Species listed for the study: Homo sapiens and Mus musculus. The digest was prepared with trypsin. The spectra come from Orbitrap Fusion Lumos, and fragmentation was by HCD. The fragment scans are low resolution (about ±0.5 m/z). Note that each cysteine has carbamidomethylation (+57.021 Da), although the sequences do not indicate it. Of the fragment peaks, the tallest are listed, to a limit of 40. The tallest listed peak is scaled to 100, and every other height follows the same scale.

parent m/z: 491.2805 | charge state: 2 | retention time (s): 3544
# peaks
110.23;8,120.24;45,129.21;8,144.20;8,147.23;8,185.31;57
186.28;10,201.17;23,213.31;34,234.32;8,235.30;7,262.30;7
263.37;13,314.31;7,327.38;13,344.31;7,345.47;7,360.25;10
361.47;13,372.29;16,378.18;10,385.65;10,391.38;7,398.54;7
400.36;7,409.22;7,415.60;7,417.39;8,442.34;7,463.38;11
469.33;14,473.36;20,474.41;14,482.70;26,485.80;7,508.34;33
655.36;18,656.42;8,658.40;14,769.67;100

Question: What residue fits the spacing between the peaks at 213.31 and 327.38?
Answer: Delta = 114.07; match: asparagine (N) (residue mass 114.04).

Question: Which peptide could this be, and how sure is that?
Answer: LVNFFVSR
Reliability: near certain, 99%

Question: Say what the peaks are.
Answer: 120.24 F immonium, 185.31 a2, 213.31 b2, 262.30 y2, 327.38 b3, 344.31 y3-NH3, 361.47 y3, 385.65 y6^2, 482.70 p-H2O^2, 508.34 y4, 655.36 y5, 656.42 y5 iso1, 769.67 y6